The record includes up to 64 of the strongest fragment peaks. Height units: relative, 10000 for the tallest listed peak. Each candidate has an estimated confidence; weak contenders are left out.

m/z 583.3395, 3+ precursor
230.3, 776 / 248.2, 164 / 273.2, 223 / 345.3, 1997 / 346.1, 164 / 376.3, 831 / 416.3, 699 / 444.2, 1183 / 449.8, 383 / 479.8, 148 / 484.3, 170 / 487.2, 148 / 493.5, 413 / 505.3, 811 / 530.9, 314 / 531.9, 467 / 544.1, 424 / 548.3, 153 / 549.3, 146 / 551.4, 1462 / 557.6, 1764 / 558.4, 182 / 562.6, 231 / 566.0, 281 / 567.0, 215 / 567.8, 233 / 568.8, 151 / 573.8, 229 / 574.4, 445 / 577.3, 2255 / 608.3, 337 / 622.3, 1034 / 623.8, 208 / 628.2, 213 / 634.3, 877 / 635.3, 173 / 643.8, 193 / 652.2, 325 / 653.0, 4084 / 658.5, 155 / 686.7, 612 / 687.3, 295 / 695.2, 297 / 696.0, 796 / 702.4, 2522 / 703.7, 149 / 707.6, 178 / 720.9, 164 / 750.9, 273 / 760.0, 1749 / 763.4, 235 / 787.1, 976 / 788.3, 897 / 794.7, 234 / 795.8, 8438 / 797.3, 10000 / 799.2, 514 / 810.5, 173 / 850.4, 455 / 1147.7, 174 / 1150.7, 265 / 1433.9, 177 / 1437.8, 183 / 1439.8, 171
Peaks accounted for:
y(1) 376.3
y(2) 505.3
y(3) 634.3
y(4) 763.4
y(5) 850.4
y(7)++ 653.0
y(8)++ 702.4
b(1) 345.3
b(2) 444.2
b(4)++ 449.8
b(5)++ 493.5
b(6)++ 557.6
b(7)++ 622.3
b(8)++ 687.3
a(2) 416.3
precursor-H2O+++ 577.3
y(3) iso1 635.3
Match: (tmt)-DVPK(tmt)SEEEK(tmt)
Confidence: 99%
Not ruled out: n/a
PTMs: a TMT 6/10/11-plex tag on the N-terminus, a TMT 6/10/11-plex tag on K4 and a TMT 6/10/11-plex tag on K9 | Calculated mass: 1746.9972 Da | Intensity explained: 37% | Protein match: Histone H2B (PAPYR_3997, A0ABQ8UJD0) | Position in protein: 20-28 | Organism: Paratrimastix pyriformis | Measured neutral mass: 1746.997 Da

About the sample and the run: Taxon: Paratrimastix pyriformis. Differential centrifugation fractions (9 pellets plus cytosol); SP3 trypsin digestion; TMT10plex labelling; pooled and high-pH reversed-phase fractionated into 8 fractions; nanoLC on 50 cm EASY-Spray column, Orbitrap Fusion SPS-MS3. Recorded for this sample: material: cells; tmt channels: differential centrifugation subcellular fractions (LOPIT). Digestion protease: trypsin. MS/MS on Orbitrap Fusion, fragmentation by CID. The fragment scans are low resolution (about ±0.5 m/z).